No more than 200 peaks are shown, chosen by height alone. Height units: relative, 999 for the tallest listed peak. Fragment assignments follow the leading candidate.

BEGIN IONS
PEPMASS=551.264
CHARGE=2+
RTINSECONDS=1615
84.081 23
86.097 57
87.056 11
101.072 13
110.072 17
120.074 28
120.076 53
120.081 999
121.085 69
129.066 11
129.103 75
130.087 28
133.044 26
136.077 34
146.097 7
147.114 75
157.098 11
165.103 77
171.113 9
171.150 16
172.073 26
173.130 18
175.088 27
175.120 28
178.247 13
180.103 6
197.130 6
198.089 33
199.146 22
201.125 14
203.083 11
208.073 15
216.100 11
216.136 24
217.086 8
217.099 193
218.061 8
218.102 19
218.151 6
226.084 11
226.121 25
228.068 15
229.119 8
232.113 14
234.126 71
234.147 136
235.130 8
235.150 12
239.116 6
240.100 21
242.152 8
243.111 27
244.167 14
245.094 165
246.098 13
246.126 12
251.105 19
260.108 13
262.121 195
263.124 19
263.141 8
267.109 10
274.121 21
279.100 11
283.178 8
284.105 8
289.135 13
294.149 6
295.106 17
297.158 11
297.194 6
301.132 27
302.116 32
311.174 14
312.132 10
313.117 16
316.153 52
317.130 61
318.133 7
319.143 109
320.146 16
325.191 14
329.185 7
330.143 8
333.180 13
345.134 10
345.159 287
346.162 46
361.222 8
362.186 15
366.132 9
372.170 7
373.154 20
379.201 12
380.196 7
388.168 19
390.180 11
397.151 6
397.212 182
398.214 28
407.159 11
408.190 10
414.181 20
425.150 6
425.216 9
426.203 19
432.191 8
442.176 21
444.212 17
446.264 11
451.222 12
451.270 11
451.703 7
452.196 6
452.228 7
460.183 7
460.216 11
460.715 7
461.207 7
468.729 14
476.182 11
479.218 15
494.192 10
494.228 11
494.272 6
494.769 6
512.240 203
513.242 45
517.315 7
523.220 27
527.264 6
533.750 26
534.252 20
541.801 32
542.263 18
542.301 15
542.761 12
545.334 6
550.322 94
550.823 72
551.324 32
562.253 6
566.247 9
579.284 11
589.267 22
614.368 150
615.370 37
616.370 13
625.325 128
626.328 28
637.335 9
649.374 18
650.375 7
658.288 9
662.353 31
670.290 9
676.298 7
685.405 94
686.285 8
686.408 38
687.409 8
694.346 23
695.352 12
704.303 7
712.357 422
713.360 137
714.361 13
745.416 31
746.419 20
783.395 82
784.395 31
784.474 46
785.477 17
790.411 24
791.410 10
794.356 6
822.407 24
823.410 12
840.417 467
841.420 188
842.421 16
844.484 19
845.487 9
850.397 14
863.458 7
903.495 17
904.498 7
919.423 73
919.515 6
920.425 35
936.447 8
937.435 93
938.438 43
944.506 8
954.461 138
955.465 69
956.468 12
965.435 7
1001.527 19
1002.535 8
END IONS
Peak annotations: {"120.081": "imm F", "840.417": "y8", "712.357": "y6", "512.240": "y4", "262.121": "b2", "841.420": "y8 isotope", "397.212": "y3", "245.094": "b2-NH3", "954.461": "y9", "713.360": "y6 isotope", "234.147": "y2", "625.325": "y5", "319.143": "b3", "937.435": "y9-NH3", "783.395": "y7", "129.103": "y1-H2O", "147.114": "y1", "234.126": "a2", "955.465": "y9 isotope", "121.085": "imm F isotope", "86.097": "imm L/I", "316.153": "int SID", "513.242": "y4 isotope", "938.438": "y9-NH3 isotope", "136.077": "imm Y", "198.089": "int GAS-H2O", "302.116": "b3-NH3", "784.395": "y7 isotope", "130.087": "y1-NH3", "398.214": "y3 isotope", "626.328": "y5 isotope", "301.132": "b3-H2O", "243.111": "int NGA", "172.073": "int NG", "216.136": "y2-H2O", "822.407": "y8-H2O", "694.346": "y6-H2O", "84.081": "imm K-NH3", "373.154": "b4-NH3", "263.124": "b2 isotope", "251.105": "int YS", "173.130": "int SI-CO", "542.263": "parent-H2O(2+)", "320.146": "b3 isotope", "842.421": "y8 2nd isotope", "362.186": "a4", "479.218": "int SIDY", "201.125": "int SI", "468.729": "y9-H2O(2+)", "101.072": "int GA-CO", "714.361": "y6 2nd isotope", "246.098": "b2-NH3 isotope", "956.468": "y9 2nd isotope", "823.410": "y8-H2O isotope", "235.150": "y2 isotope", "695.352": "y6-H2O isotope", "542.761": "parent-H2O(2+) isotope", "379.201": "y3-H2O", "390.180": "b4", "279.100": "int DY", "87.056": "imm N", "216.100": "int GAS", "494.228": "y4-H2O", "129.066": "int GA", "366.132": "int DYS", "936.447": "y9-H2O", "330.143": "int NGAS", "229.119": "int ID", "235.130": "a2 isotope", "329.185": "int GASI", "372.170": "b4-H2O", "460.183": "b5-NH3"}
Leading candidate: FNGASIDYSK (confidence 99%)
Elemental formula: C49H72N12O17; Calculated mass: 1100.5138 Da; Backbone bonds with an ion: 9 of 9; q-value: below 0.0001; Order taken from the database: none

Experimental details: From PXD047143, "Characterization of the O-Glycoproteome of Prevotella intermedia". Organism(s): Prevotella intermedia ATCC 25611 = DSM 20706. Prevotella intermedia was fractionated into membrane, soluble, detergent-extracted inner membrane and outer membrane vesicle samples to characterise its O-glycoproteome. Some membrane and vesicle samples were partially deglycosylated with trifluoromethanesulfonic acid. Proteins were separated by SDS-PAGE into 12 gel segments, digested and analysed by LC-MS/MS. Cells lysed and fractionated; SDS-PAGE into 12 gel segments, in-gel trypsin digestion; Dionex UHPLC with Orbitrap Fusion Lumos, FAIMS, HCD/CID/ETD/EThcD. Sample conditions: strain: ATCC 25611. Proteins were subjected to digestion with trypsin. MS used: Orbitrap Fusion Lumos.